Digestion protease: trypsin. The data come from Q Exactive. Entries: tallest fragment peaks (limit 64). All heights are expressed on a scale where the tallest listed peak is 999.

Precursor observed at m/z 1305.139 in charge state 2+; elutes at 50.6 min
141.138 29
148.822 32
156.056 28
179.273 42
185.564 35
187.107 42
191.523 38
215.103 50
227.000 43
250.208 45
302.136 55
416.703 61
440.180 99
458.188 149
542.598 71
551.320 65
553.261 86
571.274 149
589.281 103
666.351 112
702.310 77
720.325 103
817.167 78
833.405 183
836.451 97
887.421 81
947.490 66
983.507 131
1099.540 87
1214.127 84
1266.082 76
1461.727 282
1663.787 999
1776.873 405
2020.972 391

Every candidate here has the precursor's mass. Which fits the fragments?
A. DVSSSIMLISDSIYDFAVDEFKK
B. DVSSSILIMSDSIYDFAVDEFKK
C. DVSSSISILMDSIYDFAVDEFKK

Candidate A, DVSSSIMLISDSIYDFAVDEFKK.

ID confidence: 99%
Peak assignments: a2 = 187.107, b2 = 215.103, b3 = 302.136, b5-H2O = 458.188, y4 = 551.320, b6-H2O = 571.274, b6 = 589.281, y5 = 666.351, b7-H2O = 702.310, b7 = 720.325, b8 = 833.405, y7 = 836.451, y8 = 983.507, y12 = 1461.727, y14 = 1663.787, y15 = 1776.873, y17 = 2020.972